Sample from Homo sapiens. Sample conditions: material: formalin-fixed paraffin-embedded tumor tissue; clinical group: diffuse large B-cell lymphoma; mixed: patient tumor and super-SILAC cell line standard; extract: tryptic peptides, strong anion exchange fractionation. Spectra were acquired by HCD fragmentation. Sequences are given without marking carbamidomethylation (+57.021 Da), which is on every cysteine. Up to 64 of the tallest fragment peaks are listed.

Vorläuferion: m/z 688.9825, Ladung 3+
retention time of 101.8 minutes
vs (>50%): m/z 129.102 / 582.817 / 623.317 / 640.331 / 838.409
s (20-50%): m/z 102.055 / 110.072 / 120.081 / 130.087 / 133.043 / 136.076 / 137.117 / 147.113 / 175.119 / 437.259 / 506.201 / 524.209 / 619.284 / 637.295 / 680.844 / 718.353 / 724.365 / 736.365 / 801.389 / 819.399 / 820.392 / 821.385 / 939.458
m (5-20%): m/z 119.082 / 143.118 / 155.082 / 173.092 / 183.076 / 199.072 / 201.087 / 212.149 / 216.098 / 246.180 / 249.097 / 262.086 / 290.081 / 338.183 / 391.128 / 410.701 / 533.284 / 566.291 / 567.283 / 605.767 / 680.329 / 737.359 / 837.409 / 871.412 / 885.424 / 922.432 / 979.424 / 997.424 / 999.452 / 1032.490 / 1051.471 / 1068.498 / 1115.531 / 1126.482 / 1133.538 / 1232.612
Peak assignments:
| m/z | ion |
|---|---|
| 102.055 | a1 |
| 110.072 | imm(H) |
| 133.043 | imm(C(cam)) |
| 136.076 | imm(Y) |
| 173.092 | a2 |
| 175.119 | y1 |
| 183.076 | b2-18 |
| 201.087 | b2 |
| 216.098 | internal-TN |
| 262.086 | internal-TC |
| 290.081 | internal-CE |
| 338.183 | y2 |
| 391.128 | internal-TCE |
| 410.701 | y7-18(2+) |
| 437.259 | y3 |
| 506.201 | b5-18 |
| 524.209 | b5 |
| 566.291 | y4 |
| 605.767 | y10-18(2+) |
| 619.284 | b6-18 |
| 623.317 | y5 |
| 637.295 | b6 |
| 718.353 | b7-18 |
| 724.365 | y6 |
| 736.365 | b7 |
| 819.399 | b8-18 |
| 820.392 | y7-18 |
| 821.385 | y7-17 |
| 837.409 | b8 |
| 838.409 | y7 |
| 922.432 | y8-17 |
| 939.458 | y8 |
| 979.424 | b9-18 |
| 1051.471 | y9-17 |
| 1068.498 | y9 |
| 1126.482 | b10 |
Matches:
* EAEGHIVTCETNTGEVYR: very high, 99%
Mods: only the fixed ones
Explained intensity: 58%
Backbone bonds with an ion: 14 of 17
Protein: Small nuclear ribonucleoprotein Sm D3 (SNRPD3, P62318)
Protein positions: 12-29
Organism: Homo sapiens
Measured neutral mass: 2063.926 Da
Stretches of unproven order: E1-A2, E3-H5